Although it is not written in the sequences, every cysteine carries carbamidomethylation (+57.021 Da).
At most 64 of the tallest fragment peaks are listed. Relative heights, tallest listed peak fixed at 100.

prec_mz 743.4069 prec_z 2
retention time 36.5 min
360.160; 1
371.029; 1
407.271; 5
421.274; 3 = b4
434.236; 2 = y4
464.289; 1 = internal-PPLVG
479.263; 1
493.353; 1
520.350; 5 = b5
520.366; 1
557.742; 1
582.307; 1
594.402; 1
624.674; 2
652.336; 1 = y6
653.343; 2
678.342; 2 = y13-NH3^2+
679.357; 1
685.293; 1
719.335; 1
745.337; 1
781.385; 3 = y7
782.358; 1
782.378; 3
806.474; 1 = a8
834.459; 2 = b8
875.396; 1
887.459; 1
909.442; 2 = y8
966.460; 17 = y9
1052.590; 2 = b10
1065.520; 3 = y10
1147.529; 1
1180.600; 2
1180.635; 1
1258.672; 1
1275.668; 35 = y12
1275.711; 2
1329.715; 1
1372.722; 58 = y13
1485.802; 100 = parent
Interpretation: LPPLVGQEAFSTAR (0.99)
Mods: none | Precursor mass error: +0.3 ppm | Bonds covered: 8 of 13 | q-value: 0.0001 | Protein: Iron-regulated outer membrane virulence protein (CCNA_01196, A0A0H3C8V7) | Protein positions: 20-33 | Protein's organism: Caulobacter vibrioides | Measured neutral mass: 1484.799 Da

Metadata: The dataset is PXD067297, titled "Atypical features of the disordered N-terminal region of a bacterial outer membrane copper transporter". The sample was sourced from Caulobacter vibrioides NA1000. Recorded for this sample: strain: NA1000; medium: PYE. Enzyme: trypsin. Tandem mass spectra were obtained on timsTOF Pro.